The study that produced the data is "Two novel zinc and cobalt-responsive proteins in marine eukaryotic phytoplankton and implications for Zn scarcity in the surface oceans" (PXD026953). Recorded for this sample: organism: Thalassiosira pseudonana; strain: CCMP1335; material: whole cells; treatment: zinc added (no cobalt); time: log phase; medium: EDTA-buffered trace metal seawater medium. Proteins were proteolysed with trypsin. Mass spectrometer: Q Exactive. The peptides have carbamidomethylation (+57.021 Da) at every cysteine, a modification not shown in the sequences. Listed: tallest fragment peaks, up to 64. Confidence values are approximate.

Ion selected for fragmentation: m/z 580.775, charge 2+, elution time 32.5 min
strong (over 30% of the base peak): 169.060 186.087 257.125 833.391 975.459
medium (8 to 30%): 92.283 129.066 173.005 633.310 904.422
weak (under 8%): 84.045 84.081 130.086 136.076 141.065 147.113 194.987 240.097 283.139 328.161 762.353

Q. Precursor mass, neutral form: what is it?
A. 1159.535 Da, the result of (m/z minus 1.00728) times 2.

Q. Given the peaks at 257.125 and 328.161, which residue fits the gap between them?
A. For a gap of 71.036, the match is alanine (A), with residue mass 71.037.

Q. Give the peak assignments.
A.
84.045  imm. E-18
84.081  imm. K-17
130.086  y(1)-17
147.113  y(1)
169.060  b(2)-17
186.087  b(2)
240.097  b(3)-17
257.125  b(3)
328.161  b(4)
633.310  y(5)
762.353  y(6)
833.391  y(7)
904.422  y(8)
975.459  y(9)

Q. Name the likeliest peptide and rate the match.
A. GQAAAEEEEVK
Conf.: 99%

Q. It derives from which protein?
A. 40S ribosomal protein S8 (RS8, B8CB96, Thalassiosira pseudonana), residues 126 to 136.